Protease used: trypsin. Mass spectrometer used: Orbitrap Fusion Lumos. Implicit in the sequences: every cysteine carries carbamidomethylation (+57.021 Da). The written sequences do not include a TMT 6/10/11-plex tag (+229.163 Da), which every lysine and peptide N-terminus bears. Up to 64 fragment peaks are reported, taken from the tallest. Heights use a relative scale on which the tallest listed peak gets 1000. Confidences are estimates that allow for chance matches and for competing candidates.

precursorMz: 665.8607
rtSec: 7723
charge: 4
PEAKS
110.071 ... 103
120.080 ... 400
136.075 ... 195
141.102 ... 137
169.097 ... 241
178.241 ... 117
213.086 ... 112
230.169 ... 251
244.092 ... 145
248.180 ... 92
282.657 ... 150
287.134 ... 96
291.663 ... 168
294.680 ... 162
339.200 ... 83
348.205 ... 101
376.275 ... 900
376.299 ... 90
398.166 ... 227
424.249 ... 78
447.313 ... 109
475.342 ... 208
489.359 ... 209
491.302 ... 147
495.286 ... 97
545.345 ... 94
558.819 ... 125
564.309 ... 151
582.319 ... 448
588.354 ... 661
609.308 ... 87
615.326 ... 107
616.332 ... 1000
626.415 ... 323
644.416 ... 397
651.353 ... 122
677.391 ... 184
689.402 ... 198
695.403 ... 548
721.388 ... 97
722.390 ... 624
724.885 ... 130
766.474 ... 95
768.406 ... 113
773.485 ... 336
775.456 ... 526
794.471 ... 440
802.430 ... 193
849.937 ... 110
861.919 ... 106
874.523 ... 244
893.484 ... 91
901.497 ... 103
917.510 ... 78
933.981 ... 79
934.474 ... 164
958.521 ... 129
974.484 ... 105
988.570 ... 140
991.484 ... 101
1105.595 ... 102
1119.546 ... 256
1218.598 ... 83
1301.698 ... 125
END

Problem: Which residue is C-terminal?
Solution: K, lysine.

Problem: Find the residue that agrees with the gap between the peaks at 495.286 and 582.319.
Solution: Gap of 87.033 observed, consistent with residue mass 87.032 for serine (S).

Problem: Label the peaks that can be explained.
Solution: 376.275: y_1 +K | 489.359: y_2 +L | 626.415: y_3 +H | 773.485: y_4 +F | 1301.698: y_9 | 651.353: y_9^2+ | 724.885: y_10^2+ +F | 768.406: y_11^2+ +S | 849.937: y_12^2+ +Y | 933.981: y_14^2+ +PA | 424.249: b_2 +HG | 495.286: b_3 +A | 582.319: b_4 +S | 291.663: b_4^2+ | 695.403: b_5 +L | 348.205: b_5^2+ | 794.471: b_6 +V | 564.309: b_4-H2O | 282.657: b_4-H2O^2+ | 677.391: b_5-H2O | 339.200: b_5-H2O^2+ | 766.474: a_6 | 141.102: int. PA-CO | 169.097: int. PA | 244.092: int. EN | 110.071: immonium H | 120.080: immonium F | 136.075: immonium Y | 230.169: intact tag

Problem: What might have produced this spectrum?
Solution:
1. HGASLVPAYSFGENDIFHLK (prob. 0.99)

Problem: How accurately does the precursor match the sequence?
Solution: Calculation gives m/z 665.8614, hence an error of -1.0 ppm.

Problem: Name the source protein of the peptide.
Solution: Acyltransferase (MOGAT3, A0ABI7W8V4), residues 221 to 240.